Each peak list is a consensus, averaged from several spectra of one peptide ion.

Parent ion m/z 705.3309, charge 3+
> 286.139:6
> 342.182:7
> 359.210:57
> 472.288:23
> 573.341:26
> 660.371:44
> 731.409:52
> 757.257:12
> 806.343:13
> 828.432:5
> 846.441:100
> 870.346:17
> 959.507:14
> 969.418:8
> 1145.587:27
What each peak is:
VGE internal 286.139
y3-NH3 342.182
y3 359.210
y4 472.288
y5 573.341
y6 660.371
y7 731.409
b6 757.257
b7-CH4SO 806.343
y8-H2O 828.432
y8 846.441
b7 870.346
y9 959.507
b8 969.418
y11 1145.587
Candidate sequences: {"AMM(+15.99)DEYLVGEIDASTIPSR": "50%", "AM(+15.99)MDEYLVGEIDASTIPSR": "45%"}
Localization is not certain.

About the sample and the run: The sample analysed here came from Zea mays. The fragmentation method was CID.